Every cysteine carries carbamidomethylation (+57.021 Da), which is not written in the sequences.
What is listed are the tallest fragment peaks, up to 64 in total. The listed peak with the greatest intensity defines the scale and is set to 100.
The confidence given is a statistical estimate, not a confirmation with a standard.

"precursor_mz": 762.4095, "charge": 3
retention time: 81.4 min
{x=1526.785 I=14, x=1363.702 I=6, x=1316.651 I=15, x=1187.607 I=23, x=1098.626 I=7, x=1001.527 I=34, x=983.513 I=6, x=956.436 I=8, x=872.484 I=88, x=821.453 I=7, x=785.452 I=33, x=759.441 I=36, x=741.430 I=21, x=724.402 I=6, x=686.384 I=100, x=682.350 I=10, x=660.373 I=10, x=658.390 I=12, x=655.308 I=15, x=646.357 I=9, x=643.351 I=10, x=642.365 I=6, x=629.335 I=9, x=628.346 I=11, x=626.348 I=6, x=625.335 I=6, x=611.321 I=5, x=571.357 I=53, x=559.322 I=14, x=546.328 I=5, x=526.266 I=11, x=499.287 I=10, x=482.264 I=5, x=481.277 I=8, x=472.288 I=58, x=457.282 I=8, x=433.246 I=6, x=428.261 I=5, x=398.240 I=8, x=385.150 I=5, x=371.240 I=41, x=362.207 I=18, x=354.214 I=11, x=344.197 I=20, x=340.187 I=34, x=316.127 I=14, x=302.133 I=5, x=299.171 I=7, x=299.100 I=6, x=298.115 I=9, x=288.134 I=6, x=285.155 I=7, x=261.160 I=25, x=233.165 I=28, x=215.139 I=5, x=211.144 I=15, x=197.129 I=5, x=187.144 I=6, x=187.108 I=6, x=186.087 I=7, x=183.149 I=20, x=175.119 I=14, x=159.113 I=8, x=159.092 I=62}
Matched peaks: y1 175.119, y3 371.240, y4 472.288, y5 571.357, y6 686.384, y7 785.452, y8 872.484, y9 1001.527, y10 1187.607, y11 1316.651, y13 1526.785, b2 261.160, b3 362.207, b5 546.328, b6 660.373, b7 759.441, b10 1098.626, y3-17 354.214, y9-18 983.513, b3-18 344.197, b4-18 457.282, b6-18 642.365, b6-17 643.351, b7-18 741.430, a2 233.165, internal SV-28 159.113, internal PI-28 183.149, internal AN 186.087, internal SV 187.108, internal TI-28 187.144, internal VP 197.129, internal PI 211.144, internal TI 215.139, internal ANV 285.155, internal EW-28 288.134, internal IAN 299.171, internal SVD 302.133, internal EW 316.127, internal PIE 340.187, internal IANV 398.240, internal FTIA 433.246, internal PIEW 526.266, internal PIEWE 655.308, Imm-W 159.092
First choice: IFTIANVPIEWESVDVTPVR, probability 99%
Matched intensity: 86%
Order not shown by the fragments: I1-F2, I4-A5, P8-I9, P18-V19

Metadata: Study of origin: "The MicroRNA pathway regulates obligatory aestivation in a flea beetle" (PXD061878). organism=Psylliodes chrysocephalus. Enzyme used for proteolysis: trypsin. Peptides were fragmented with HCD and the spectra were recorded on Q Exactive.